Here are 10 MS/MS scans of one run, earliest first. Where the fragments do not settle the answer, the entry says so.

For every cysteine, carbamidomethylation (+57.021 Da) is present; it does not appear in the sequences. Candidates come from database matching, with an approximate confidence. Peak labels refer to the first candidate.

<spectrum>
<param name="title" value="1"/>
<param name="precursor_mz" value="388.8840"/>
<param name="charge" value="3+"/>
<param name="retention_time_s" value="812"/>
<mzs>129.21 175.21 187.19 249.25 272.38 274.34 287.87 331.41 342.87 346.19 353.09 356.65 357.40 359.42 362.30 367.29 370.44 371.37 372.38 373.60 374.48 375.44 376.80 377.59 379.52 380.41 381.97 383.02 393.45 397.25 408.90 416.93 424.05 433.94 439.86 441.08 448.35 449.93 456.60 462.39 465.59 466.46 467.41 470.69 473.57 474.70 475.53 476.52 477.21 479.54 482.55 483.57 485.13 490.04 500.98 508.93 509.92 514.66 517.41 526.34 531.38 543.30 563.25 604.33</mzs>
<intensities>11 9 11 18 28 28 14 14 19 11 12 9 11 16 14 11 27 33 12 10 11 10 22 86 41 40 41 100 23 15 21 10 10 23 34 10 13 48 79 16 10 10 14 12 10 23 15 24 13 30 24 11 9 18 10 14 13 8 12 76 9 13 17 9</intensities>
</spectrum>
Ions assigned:
ion	m/z
y3 +IAK	331.41
y5 +PD	543.30
y5 2+	272.38
y7 2+ +KN	393.45
y8 2+ +L	449.93
precursor-H2O 3+	383.02
Likeliest peptide: EHLKNPDIAK, probability 60%

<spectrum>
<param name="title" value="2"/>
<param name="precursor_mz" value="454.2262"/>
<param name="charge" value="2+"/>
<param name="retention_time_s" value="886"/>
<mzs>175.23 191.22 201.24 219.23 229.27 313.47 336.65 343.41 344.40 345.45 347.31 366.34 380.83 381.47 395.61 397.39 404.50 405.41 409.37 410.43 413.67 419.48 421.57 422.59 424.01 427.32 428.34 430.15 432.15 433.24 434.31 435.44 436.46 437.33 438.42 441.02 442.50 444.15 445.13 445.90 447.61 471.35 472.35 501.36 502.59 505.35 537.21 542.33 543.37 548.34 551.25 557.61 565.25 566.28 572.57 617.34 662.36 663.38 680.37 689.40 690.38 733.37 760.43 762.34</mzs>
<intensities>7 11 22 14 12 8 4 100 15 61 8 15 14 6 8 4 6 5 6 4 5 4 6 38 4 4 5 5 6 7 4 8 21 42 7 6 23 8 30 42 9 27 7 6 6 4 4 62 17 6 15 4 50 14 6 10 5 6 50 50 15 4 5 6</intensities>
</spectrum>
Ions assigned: no assignments
Likeliest peptide: unassigned

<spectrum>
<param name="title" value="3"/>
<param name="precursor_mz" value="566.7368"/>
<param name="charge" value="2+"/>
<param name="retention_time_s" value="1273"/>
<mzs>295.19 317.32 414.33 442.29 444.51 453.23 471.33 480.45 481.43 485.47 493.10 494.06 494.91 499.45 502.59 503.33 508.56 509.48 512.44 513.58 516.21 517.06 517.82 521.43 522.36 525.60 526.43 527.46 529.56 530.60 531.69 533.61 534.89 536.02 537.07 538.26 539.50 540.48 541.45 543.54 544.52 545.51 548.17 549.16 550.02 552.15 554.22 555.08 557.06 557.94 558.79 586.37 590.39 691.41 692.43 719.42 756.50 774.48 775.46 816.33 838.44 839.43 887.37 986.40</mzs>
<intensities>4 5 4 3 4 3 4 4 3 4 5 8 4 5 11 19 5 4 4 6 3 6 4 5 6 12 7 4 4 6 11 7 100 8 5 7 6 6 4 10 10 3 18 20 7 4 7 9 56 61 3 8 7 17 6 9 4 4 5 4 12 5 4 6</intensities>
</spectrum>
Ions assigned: no assignments
Likeliest peptide: not identified

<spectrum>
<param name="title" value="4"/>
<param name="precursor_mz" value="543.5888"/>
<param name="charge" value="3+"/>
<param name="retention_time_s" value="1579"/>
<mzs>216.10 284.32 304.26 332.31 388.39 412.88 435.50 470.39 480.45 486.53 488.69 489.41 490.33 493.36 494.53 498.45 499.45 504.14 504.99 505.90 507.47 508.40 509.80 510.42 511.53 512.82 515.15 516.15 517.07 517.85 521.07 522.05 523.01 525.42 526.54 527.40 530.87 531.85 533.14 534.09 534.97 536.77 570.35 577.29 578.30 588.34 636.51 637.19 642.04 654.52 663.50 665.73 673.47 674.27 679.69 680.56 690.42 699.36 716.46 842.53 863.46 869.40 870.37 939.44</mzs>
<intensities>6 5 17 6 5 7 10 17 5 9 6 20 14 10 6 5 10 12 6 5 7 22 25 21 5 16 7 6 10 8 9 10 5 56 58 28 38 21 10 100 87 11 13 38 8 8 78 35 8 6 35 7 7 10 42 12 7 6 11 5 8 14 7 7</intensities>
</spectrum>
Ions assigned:
ion	m/z
y2 +ER	304.26
y5 +SAD	577.29
y6 +I	690.42
b2 +SK	216.10
b8 2+	412.88
b9 +D	939.44
b9 2+	470.39
b10 2+ +I	526.54
b11 2+ +S	570.35
b13 2+ +AD	663.50
y6-NH3	673.47
y5 13C	578.30
Likeliest peptide: SKDHAVGEDISADER, probability 85%
Modified residues: none
Chemical formula: C65H105N21O28
Mass error: +0.5 ppm
Share of listed intensity explained: 20%
Bond coverage: 6 of 14

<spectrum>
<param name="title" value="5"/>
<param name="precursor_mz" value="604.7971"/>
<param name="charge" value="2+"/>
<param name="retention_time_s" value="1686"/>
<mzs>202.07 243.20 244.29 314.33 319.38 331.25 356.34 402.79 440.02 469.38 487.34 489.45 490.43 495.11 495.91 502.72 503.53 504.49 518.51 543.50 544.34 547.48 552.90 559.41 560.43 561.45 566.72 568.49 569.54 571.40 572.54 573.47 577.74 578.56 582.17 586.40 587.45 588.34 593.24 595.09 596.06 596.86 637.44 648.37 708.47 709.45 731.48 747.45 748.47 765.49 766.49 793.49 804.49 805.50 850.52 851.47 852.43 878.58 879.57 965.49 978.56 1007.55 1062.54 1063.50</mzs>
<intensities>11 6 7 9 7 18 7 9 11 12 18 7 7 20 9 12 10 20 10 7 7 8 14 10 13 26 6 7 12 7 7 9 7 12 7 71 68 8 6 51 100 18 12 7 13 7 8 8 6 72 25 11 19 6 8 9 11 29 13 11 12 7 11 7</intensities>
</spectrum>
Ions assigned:
ion	m/z
y3 +GDK	319.38
y6 +FNK	708.47
y7 +G	765.49
y8 +L	878.58
y8 2+	440.02
y9 +E	1007.55
y9 2+	504.49
b2 +SN	202.07
b3 +E	331.25
b6 +LGF	648.37
b10	1062.54
y2-H2O	244.29
y5-H2O	543.50
y5-NH3	544.34
y7-H2O	747.45
b3-NH3	314.33
y5 or y10 2+	561.45
precursor-H2O 2+	596.06
y6 13C	709.45
y7 13C	766.49
y8 13C	879.57
b10 13C	1063.50
Likeliest peptide: SNELGFNKGDK, probability 90%
Modified residues: none
Chemical formula: C51H81N15O19
Mass error: -3.0 ppm
Share of listed intensity explained: 42%
Bond coverage: 7 of 10

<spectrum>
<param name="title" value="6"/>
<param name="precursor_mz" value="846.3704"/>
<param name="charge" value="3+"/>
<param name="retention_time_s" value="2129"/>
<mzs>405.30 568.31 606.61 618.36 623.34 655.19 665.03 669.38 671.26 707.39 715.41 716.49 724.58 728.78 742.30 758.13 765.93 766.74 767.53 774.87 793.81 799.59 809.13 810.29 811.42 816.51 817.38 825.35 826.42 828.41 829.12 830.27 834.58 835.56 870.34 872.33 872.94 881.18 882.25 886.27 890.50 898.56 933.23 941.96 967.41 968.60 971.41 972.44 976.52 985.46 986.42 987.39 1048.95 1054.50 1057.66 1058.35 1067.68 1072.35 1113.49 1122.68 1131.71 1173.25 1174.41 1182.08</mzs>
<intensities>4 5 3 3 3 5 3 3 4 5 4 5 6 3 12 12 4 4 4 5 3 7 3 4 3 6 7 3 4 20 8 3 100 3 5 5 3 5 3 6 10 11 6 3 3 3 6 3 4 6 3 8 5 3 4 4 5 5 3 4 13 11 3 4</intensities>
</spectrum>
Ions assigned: no assignments
Likeliest peptide: unknown

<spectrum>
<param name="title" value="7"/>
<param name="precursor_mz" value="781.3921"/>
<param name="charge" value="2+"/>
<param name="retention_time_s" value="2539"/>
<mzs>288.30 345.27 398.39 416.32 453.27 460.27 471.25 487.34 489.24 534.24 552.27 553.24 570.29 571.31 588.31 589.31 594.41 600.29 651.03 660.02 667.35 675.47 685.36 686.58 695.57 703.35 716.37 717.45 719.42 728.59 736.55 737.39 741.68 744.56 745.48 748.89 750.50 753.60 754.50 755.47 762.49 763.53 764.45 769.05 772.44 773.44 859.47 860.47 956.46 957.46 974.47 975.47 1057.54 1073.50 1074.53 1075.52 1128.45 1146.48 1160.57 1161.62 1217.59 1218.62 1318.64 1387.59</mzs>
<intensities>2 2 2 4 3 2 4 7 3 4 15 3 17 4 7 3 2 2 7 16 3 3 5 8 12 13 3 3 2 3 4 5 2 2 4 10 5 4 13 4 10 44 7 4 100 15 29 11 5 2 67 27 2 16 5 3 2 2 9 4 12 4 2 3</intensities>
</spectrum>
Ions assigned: no assignments
Likeliest peptide: none found

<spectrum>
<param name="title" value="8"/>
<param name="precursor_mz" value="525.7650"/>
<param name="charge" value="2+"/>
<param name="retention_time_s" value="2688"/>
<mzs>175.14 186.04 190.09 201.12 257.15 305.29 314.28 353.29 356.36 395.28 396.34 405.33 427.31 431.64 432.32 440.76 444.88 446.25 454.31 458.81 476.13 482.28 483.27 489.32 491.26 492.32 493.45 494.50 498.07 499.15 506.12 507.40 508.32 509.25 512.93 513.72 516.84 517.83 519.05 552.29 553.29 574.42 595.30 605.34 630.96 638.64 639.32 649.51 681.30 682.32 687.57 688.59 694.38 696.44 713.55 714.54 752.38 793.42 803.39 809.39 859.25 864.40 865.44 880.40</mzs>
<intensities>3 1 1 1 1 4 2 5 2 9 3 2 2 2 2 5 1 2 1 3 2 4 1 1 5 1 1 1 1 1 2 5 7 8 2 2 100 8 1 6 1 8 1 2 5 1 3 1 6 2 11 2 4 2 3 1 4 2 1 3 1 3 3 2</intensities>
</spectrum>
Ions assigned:
ion	m/z
y1 +R	175.14
y5	605.34
y6 +F	752.38
y7 2+ +Q	440.76
precursor-H2O 2+	516.84
Likeliest peptide: VAQFSDVER, probability 70%

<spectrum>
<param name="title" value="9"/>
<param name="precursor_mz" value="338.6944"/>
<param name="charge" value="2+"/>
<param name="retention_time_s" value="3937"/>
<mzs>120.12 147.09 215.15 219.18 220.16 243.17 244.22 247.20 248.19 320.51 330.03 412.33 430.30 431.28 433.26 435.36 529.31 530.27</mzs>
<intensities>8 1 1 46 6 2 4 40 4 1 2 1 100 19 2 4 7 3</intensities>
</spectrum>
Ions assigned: no assignments
Likeliest peptide: unidentified

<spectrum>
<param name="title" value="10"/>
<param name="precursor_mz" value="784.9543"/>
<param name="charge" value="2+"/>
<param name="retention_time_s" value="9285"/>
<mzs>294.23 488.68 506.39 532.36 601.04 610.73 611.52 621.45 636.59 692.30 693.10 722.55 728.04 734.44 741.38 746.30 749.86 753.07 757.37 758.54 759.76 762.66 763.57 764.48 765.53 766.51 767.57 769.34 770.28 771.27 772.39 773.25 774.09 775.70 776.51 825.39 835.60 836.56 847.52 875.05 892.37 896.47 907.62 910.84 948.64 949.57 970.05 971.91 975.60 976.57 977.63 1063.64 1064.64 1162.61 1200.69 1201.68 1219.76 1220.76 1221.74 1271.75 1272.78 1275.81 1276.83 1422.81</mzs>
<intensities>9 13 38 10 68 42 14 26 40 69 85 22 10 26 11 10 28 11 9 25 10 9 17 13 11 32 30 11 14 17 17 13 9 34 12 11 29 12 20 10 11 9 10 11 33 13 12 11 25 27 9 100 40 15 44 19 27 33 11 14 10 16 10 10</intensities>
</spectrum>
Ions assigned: no assignments
Likeliest peptide: no confident match

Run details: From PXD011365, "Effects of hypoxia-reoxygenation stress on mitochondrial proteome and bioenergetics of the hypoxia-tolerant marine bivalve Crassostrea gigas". Taxon: Magallana gigas. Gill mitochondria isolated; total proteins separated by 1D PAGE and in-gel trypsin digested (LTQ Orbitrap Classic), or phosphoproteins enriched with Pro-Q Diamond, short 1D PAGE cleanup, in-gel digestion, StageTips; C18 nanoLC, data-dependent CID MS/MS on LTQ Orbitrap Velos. Sample conditions: material: gill mitochondria; extract: phosphoprotein-enriched mitochondrial proteins. Digestion: trypsin. Fragmentation used: CID. The fragment scans are low resolution (about ±0.5 m/z).